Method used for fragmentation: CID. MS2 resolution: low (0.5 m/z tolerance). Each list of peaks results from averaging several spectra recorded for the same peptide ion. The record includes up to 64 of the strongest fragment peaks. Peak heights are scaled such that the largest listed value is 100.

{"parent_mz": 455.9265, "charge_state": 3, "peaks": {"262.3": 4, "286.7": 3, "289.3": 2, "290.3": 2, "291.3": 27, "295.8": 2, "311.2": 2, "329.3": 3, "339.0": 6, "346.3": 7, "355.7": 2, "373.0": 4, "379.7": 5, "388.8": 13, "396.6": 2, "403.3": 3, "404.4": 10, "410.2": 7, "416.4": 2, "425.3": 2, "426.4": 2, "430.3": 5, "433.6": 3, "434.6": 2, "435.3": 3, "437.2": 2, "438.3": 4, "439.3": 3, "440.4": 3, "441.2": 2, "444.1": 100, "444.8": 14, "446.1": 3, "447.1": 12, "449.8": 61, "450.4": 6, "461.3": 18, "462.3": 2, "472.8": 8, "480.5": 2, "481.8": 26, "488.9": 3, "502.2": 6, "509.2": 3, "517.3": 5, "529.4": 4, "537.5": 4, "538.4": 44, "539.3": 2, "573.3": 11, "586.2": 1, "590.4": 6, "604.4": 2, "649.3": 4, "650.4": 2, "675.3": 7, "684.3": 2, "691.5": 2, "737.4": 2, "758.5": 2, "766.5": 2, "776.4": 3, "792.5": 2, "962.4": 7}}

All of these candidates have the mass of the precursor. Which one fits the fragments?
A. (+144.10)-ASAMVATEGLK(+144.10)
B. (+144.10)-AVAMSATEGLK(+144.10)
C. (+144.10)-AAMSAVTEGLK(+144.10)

(+144.10)-AVAMSATEGLK(+144.10), labeled B. Count of matched b and y ions: 11 for A, 13 for B and 11 for C.

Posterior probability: 99%
Peaks accounted for:
291.3 → y_1
346.3 → y_5 2+
388.8 → b_7 2+
404.4 → y_2
425.3 → y_7 2+
444.1 → b_8-H2O 2+
449.8 → precursor-H2O 3+
461.3 → y_3
462.3 → y_3 isotope
472.8 → b_9-H2O 2+
481.8 → b_9 2+ or y_8-H2O 2+
517.3 → b_4
538.4 → b_10 2+
573.3 → y_4-NH3
590.4 → y_4
604.4 → b_5
675.3 → b_6
776.4 → b_7
962.4 → b_9